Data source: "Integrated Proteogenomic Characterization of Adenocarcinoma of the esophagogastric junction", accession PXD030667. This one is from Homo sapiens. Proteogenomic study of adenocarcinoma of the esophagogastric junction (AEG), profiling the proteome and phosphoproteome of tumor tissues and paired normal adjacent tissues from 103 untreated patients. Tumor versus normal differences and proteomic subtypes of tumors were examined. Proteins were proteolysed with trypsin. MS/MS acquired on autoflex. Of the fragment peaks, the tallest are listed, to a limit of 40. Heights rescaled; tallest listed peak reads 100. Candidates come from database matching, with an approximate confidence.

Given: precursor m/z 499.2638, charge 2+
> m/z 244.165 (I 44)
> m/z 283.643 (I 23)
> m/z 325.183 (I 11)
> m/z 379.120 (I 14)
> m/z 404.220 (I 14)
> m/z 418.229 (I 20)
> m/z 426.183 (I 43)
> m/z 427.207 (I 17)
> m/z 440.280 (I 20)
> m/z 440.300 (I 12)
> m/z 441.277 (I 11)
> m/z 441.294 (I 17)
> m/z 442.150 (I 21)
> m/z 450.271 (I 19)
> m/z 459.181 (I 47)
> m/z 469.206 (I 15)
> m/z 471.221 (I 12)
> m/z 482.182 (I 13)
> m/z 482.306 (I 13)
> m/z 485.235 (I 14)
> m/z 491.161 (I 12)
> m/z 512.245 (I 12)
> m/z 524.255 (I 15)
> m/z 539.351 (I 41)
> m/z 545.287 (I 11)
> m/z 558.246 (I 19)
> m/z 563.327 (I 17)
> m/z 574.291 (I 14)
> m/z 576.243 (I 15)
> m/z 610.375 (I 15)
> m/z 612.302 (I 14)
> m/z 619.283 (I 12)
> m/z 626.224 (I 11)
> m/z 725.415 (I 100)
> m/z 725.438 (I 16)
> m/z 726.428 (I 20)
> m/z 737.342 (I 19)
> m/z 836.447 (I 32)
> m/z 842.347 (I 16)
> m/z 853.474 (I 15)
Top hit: SGQDAVPVPK
How sure: confident, 99%
Modified residues: none
Formula: C43H72N12O15
Error: -11.0 ppm
Explained intensity: 46%
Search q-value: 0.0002
Explained peaks: y2+ at 244.165 | y8-H2O++ at 418.229 | y4+ at 440.280 | b5-NH3+ at 442.150 | b5+ at 459.181 | y5+ at 539.351 | b6+ at 558.246 | y7+ at 725.415 | b8-NH3+ at 737.342 | y8-NH3+ at 836.447 | y8+ at 853.474